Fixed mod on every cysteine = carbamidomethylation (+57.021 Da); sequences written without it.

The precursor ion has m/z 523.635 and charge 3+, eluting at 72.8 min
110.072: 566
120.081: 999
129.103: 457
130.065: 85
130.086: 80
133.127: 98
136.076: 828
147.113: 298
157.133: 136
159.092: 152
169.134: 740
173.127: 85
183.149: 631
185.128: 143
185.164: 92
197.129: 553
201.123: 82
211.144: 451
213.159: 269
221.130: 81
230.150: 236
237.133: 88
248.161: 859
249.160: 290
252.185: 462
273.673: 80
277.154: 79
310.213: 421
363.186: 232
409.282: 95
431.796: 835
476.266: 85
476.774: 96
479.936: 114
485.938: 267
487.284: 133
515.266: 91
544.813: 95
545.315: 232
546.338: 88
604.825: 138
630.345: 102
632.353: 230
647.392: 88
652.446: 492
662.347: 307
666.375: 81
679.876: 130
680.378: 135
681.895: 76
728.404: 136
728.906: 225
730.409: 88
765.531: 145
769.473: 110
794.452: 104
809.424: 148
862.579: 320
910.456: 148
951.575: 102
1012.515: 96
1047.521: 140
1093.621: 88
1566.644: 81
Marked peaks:
mz,ion
147.113,y1 +K
248.161,y2 +T
363.186,y3 +D
476.266,y4 +I
662.347,y5 +W
809.424,y6 +F
910.456,y7 +T
1047.521,y8 +H
630.345,y10++ +LV
679.876,y11++ +V
728.404,y12++ +P
485.938,y12+++
211.144,b2 +LP
310.213,b3 +V
1093.621,b9
129.103,y1-H2O
130.086,y1-NH3
230.150,y2-H2O
515.266,y8-H2O++
183.149,a2
169.134,internal-PV-CO
185.164,internal-VL-CO
197.129,internal-PV
213.159,internal-VL
237.133,internal-VH
409.282,internal-PVLV
546.338,internal-PVLVH
110.072,immonium H
120.081,immonium F
159.092,immonium W
680.378,y11++ isotope
728.906,y12++ isotope
Shortlist:
1) LPVLVHTFWIDTK (prob. 0.99)
Calculated monoisotopic mass: 1567.8762 Da | Organism: Homo sapiens | Observed mass: 1567.883 Da | Residues the ladder does not order: L4-V5

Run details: Material from Homo sapiens was analysed. Sample conditions: extract: diGly (K-epsilon-GG) ubiquitin remnant enrichment; method: triplex SILAC (light/medium/heavy), basic reversed-phase fractionation, Q Exactive; silac mix: light DMSO, medium lenalidomide 1 uM, heavy lenalidomide 10 uM; fraction: 4. Fragment ions were generated by HCD.